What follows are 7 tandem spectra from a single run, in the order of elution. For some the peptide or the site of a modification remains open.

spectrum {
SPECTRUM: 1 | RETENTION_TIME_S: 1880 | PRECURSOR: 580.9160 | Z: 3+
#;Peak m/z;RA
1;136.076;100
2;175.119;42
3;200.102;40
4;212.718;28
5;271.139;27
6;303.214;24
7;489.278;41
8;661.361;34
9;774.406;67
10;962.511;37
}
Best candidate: QDSNDEDYGDLGEKR, 0.90
Molecular formula: C69H105N21O32; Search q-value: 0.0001; Precursor neutral mass: 1739.726 Da
Peak annotations: 136.076 [Y immonium], 175.119 [y1], 303.214 [y2], 489.278 [y4], 774.406 [y7]

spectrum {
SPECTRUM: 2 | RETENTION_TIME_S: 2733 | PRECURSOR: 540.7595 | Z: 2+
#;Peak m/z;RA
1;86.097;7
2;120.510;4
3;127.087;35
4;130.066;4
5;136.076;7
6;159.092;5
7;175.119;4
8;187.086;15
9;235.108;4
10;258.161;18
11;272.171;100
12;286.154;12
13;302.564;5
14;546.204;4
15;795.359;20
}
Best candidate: VWSAYSDPR, 0.90
Molecular formula: C49H69N13O15; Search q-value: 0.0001; Precursor neutral mass: 1079.504 Da
Peak annotations: 136.076 [Y immonium], 159.092 [W immonium], 175.119 [y1], 235.108 [int(AY)], 258.161 [a2], 272.171 [y2], 286.154 [b2], 795.359 [y7]

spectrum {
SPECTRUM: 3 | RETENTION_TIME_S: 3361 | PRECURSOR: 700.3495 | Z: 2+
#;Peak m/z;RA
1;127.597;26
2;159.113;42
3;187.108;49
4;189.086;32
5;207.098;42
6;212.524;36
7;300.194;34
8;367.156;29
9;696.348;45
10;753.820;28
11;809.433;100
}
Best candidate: SVLVHC(cam)LPEGTTS, 0.90
Molecular formula: C59H98N16O21S; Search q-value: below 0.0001; Precursor neutral mass: 1398.684 Da
Peak annotations: 159.113 [a2], 187.108 [b2], 189.086 [y2-H2O], 207.098 [y2], 300.194 [b3], 696.348 [b6], 809.433 [b7]

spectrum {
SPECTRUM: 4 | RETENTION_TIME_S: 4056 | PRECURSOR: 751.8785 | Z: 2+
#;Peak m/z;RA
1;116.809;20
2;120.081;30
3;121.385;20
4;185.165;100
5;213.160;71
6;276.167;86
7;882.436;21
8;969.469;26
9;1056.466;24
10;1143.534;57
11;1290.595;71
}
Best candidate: LVFSSSATVYGDTR, 0.90
Molecular formula: C66H103N17O23; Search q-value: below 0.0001; From protein: UDP-glucose 4-epimerase (galE, A0AAJ5SHB1); Precursor neutral mass: 1501.742 Da
Peak annotations: 120.081 [F immonium], 185.165 [a2], 213.160 [b2], 276.167 [y2], 882.436 [y8], 969.469 [y9], 1143.534 [y11], 1290.595 [y12]

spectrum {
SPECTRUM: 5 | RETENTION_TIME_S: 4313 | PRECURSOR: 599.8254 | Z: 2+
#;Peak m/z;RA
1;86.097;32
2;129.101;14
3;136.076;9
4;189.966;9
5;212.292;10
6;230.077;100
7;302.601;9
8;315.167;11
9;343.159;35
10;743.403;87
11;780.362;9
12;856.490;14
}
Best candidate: DNILPIDATAR, 0.90
Molecular formula: C51H87N15O18; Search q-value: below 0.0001; Precursor neutral mass: 1197.636 Da
Peak annotations: 86.097 [L/I immonium], 230.077 [b2], 315.167 [a3], 343.159 [b3], 743.403 [y7], 856.490 [y8]

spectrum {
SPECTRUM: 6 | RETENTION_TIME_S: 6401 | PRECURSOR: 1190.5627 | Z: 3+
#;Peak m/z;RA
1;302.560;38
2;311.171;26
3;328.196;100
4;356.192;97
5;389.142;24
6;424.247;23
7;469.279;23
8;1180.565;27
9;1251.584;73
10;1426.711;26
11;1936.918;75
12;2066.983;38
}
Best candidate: GANILQYNSDVVTEEPTSWDVAWEKDSPYAGK, 0.60; or anything else, 0.40
Precursor neutral mass: 3568.666 Da
Peak annotations: 328.196 [a4], 356.192 [b4], 469.279 [b5], 1180.565 [y10], 1251.584 [y11], 1936.918 [y17]

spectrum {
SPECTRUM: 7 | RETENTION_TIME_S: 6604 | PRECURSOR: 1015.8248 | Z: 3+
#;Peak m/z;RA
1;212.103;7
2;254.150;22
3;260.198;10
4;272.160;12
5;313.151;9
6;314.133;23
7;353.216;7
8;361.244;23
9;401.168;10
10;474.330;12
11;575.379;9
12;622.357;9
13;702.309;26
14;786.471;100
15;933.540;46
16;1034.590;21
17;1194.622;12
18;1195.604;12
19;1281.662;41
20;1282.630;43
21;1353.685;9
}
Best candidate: GLTVNSTSTPGFSPTDMASC(cam)TFPNTLTLK, 0.90
Molecular formula: C131H209N33O46S2; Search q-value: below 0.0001; From protein: Isopeptide-forming domain-containing fimbrial protein (F6W70_16090, A0AAD3WZC3); Precursor neutral mass: 3044.453 Da
Peak annotations: 212.103 [int(PN)], 254.150 [b3-H2O], 260.198 [y2], 272.160 [b3], 313.151 [int(PNT)], 314.133 [int(PTD)], 353.216 [b4-H2O], 361.244 [y3], 401.168 [int(SPTD)], 474.330 [y4], 575.379 [y5], 786.471 [y7], 933.540 [y8], 1034.590 [y9], 1194.622 [y10], 1281.662 [y11]

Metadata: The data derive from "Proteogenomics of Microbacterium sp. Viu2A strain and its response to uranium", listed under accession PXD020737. This sample is of Microbacterium sp. origin. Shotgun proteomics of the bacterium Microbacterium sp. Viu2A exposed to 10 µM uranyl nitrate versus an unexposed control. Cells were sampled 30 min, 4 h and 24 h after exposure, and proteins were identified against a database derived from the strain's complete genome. Conditions of this sample: strain: Viu2A. enzyme=trypsin. Which instrument? Q Exactive HF.